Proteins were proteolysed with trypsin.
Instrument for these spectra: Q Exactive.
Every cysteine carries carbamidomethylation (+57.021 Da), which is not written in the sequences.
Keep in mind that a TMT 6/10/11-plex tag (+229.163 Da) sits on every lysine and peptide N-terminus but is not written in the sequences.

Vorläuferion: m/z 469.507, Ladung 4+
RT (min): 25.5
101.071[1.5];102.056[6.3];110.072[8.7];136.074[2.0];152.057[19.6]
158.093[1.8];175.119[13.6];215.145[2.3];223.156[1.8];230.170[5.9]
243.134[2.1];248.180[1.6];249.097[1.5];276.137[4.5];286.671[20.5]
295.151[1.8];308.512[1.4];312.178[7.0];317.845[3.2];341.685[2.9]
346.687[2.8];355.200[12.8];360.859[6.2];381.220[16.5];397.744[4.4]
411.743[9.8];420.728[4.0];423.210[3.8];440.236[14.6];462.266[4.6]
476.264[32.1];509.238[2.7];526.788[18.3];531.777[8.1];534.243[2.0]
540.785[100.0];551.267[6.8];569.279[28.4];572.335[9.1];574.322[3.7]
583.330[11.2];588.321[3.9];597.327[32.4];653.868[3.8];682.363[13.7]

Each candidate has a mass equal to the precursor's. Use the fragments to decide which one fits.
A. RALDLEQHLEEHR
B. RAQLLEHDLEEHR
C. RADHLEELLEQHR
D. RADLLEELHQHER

C, namely RADHLEELLEQHR.

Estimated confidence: 0.99
Identified fragments:
- 540.785: b7(2+)
- 597.327: b8(2+)
- 476.264: b6(2+)
- 569.279: y4
- 286.671: b3(2+)
- 440.236: y3
- 682.363: y5
- 175.119: y1
- 355.200: b4(2+)
- 411.743: b5(2+)
- 572.335: b3
- 110.072: immonium H
- 531.777: b7-H2O(2+)
- 312.178: y2
- 551.267: y4-H2O
- 102.056: immonium E
- 360.859: b7(3+)
- 230.170: whole tag
- 276.137: y4-H2O(2+)
- 588.321: b8-H2O(2+)
- 423.210: y3-NH3
- 653.868: b9(2+)
- 317.845: b6(3+)
- 341.685: y5(2+)
- 346.687: b4-NH3(2+)
- 509.238: internal HLEE
- 243.134: internal LE
- 158.093: y1-NH3
- 295.151: y2-NH3
- 101.071: immonium Q